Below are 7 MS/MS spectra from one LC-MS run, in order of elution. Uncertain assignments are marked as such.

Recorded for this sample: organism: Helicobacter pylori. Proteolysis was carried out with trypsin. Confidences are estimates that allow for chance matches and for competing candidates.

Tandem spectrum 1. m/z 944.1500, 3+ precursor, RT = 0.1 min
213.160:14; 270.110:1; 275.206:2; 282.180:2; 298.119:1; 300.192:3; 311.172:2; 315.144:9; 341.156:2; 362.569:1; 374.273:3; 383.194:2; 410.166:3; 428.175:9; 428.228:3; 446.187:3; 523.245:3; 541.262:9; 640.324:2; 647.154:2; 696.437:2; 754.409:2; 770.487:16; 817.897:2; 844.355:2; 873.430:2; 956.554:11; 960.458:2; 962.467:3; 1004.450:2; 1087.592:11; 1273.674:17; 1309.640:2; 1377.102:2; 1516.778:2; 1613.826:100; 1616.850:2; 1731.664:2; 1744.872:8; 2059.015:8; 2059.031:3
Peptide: IVSADATIWQMPGWWMGEPWIVKK at M+1
Confidence: very strong
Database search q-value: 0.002
Observed mass: 2829.428 Da (M+1 peak)
Residues the ladder does not order: I1-V2, A4-I8, W9-Q10, G13-W14, G17-E18, P19-I21
Peak labels: b2 213.160 | y2 275.206 | b3-H2O 282.180 | b3 300.192 | int. WQ 315.144 | y3 374.273 | int. IWQ 428.228 | int. WQM 446.187 | b7-H2O 640.324 | y6 770.487 | y8 956.554 | y9 1087.592 | y10 1273.674 | y12 1516.778 | y13 1613.826 | y14 1744.872 | y16 2059.015

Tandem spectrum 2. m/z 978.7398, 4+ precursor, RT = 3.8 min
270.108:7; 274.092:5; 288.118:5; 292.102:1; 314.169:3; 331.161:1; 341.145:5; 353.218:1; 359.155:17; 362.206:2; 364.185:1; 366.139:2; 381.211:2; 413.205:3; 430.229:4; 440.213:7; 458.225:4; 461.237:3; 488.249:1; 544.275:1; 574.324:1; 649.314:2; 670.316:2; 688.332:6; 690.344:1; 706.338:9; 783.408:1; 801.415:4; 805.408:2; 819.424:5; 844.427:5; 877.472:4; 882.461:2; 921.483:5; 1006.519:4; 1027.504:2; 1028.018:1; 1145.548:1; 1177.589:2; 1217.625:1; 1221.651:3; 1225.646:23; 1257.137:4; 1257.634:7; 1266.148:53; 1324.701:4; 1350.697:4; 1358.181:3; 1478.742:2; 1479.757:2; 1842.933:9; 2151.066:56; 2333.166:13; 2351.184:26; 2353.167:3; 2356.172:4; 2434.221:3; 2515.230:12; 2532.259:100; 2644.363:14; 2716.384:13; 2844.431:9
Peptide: no confident match
Observed mass: 3910.930 Da

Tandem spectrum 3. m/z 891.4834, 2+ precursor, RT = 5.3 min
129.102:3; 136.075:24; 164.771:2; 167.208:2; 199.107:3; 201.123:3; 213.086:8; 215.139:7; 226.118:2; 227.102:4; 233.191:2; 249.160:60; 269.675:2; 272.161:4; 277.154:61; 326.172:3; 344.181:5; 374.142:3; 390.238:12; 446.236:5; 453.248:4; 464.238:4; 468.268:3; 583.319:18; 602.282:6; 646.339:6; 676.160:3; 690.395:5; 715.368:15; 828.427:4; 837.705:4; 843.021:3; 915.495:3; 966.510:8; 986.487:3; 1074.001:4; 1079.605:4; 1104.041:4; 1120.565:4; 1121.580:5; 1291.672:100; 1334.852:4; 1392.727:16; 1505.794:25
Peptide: YILTPDIFEILSETK
Confidence: very strong
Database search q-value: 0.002
Observed mass: 1780.952 Da
Residues the ladder does not order: Y1-I2, P5-D6, F8-E9, S12-K15
Peak labels: y1-H2O 129.102 | Y immonium 136.075 | int. TP 199.107 | int. LS 201.123 | int. PD 213.086 | int. LT 215.139 | a2 249.160 | b2 277.154 | int. PDI 326.172 | b3 390.238 | y4 464.238 | int. PDIFE 602.282 | y11^2+ 646.339 | y6 690.395 | int. PDIFEI 715.368 | y8 966.510 | y9 1079.605 | y11 1291.672 | y12 1392.727 | y13 1505.794

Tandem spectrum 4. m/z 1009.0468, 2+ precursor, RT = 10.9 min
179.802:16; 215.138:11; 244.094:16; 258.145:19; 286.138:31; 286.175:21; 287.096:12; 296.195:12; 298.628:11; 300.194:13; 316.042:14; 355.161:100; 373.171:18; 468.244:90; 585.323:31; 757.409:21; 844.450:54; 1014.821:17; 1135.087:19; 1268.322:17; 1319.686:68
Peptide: [Carbamidomethyl]-DLSIVLGSFAISPIEAAEK
Confidence: very weak
Runners-up: D[Carbamidomethyl]LSIVLGSFAISPIEAAEK [very weak]
Localization is not certain.
Observed mass: 2016.079 Da
Peak labels under the best match: a2 258.145 | b2 286.138 | b3-H2O 355.161 | b3 373.171 | b4-H2O 468.244 | b5 585.323 | y7 757.409 | y8 844.450 | y13 1319.686

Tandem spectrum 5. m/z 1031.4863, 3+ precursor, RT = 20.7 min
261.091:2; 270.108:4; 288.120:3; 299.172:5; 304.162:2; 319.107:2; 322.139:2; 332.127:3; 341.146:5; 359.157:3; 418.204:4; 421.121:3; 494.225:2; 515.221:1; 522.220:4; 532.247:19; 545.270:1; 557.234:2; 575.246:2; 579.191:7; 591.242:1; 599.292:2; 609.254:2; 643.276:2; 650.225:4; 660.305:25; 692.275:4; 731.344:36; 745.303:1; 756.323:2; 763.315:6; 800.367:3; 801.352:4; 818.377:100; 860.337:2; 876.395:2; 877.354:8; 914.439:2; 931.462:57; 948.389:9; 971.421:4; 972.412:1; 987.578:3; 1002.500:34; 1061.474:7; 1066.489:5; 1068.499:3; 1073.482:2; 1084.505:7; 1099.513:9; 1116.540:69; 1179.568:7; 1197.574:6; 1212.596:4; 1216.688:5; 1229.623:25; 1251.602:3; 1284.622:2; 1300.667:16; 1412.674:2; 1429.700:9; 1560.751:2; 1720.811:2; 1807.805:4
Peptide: AESAYSFNTLIASC[Carbamidomethyl]M[Oxidation]EALNALSAQNNER at M+1
Confidence: strong
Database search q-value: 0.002
Organism: Helicobacter pylori
Observed mass: 3091.437 Da (M+1 peak)
Residues the ladder does not order: A1-S3, N8-T9, A12-M15, E27-R28
Peak labels: b3-H2O 270.108 | b3 288.120 | int. ALN 299.172 | y2 304.162 | int. ASC[Carbamidomethyl] 319.107 | y5-NH3^2+ 322.139 | b4-H2O 341.146 | b4 359.157 | y3 418.204 | a5 494.225 | y4-NH3 515.221 | b5 522.220 | y4 532.247 | b6-H2O 591.242 | b6 609.254 | y5-NH3 643.276 | y5 660.305 | y6 731.344 | b7 756.323 | y7-H2O 800.367 | y7-NH3 801.352 | y7 818.377 | y8-NH3 914.439 | y8 931.462 | b9 971.421 | y9 1002.500 | b10-H2O 1066.489 | b10 1084.505 | y10-NH3 1099.513 | y10 1116.540 | b11-H2O 1179.568 | b11 1197.574 | y11-NH3 1212.596 | y11 1229.623 | b12-NH3 1251.602 | y12 1300.667 | y13-NH3 1412.674 | y13 1429.700

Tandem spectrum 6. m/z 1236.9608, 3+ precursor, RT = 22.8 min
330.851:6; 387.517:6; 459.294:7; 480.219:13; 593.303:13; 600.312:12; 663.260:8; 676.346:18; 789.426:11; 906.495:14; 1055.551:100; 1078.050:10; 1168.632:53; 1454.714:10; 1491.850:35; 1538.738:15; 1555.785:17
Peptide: [Carbamidomethyl]-DHGLLTIVDNTFATPYC[Carbamidomethyl]QNPLLLGADIVAHSGTK
Confidence: very weak
Runners-up: DH[Carbamidomethyl]GLLTIVDNTFATPYC[Carbamidomethyl]QNPLLLGADIVAHSGTK [very weak]
Localization is not certain.
Observed mass: 3707.861 Da
Peak labels under the best match: b4 480.219 | b5 593.303 | y6 600.312 | b6-H2O 676.346 | b7-H2O 789.426 | b8 906.495 | y11 1055.551 | y12 1168.632 | b13 1454.714 | y15 1491.850 | b14-NH3 1538.738 | b14 1555.785

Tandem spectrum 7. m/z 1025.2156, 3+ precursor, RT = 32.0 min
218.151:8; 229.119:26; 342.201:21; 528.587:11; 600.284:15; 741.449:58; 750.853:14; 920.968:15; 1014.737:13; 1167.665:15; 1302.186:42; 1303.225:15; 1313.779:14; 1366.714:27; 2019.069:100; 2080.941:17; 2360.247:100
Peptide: DLLEEIDLITLLQSLKEEVKDTNSDAK at M+1
Confidence: weak
Runners-up: DLLEEIDLITLLQSLKEEVKDTN[Deamidated]SDAK [very weak]
The 1 Da shift has two readings: isotope or deamidation.
Observed mass: 3072.625 Da (M+1 peak)
Peak labels under the best match: y2 218.151 | b2 229.119 | b3 342.201 | b5 600.284 | y18 2019.069 | y21 2360.247